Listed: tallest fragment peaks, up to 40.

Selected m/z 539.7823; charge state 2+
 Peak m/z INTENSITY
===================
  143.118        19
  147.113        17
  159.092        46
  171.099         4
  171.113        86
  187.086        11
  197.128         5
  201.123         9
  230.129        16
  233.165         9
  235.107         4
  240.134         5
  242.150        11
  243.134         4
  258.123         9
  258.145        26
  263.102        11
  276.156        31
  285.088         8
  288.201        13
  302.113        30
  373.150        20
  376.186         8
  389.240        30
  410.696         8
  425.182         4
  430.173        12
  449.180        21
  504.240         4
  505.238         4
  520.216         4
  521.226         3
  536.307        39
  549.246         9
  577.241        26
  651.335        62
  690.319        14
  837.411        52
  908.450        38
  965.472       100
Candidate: LGAWDFIEK
Match probability: 0.99
PTMs: none
Calculated monoisotopic mass: 1077.5495 Da
Error: +0.5 ppm
Share of listed intensity explained: 86%
Bonds covered: 8 of 8
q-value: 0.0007
Order taken from the database: none
Annotation: 143.118 -> a2, 147.113 -> y1, 159.092 -> Imm-W, 171.113 -> b2, 230.129 -> internal-AW-CO, 235.107 -> internal-DF-CO, 242.150 -> b3, 243.134 -> internal-IE, 258.123 -> internal-AW, 258.145 -> y2-H2O, 263.102 -> internal-DF, 276.156 -> y2, 302.113 -> internal-WD, 373.150 -> internal-AWD, 376.186 -> internal-DFI, 389.240 -> y3, 410.696 -> y6-NH3(2+), 430.173 -> internal-GAWD, 449.180 -> internal-WDF, 520.216 -> internal-AWDF, 536.307 -> y4, 651.335 -> y5, 690.319 -> b6, 837.411 -> y6, 908.450 -> y7, 965.472 -> y8

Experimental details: Sample details: organism: Bdellovibrio bacteriovorus; material: cells; extract: whole cell extract; method: Q Exactive, HCD, 120 min gradient. Protein digestion was performed with trypsin. These are HCD spectra.